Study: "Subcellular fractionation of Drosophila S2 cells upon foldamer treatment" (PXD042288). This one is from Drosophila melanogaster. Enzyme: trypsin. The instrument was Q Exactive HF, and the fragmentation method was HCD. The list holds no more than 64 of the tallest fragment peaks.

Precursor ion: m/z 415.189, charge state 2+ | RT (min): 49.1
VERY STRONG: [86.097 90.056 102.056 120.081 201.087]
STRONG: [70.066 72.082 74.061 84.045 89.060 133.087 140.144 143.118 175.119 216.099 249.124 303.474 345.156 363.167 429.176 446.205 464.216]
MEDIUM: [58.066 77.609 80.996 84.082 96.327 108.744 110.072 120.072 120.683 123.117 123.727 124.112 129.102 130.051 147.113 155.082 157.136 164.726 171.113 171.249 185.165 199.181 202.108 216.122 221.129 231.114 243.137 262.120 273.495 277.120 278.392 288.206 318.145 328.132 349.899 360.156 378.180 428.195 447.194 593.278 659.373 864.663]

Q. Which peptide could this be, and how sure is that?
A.
- TNFTFEA, 90%

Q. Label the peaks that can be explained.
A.
74.06  a1
84.05  imm E-H2O
90.06  y1
102.06  imm E
120.08  imm F
201.09  y2-H2O
216.10  b2
345.16  b3-H2O
363.17  b3
446.21  b4-H2O
447.19  b4-NH3
464.22  b4
593.28  b5-H2O

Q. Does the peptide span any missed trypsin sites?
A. No, none.

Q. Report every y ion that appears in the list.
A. y1.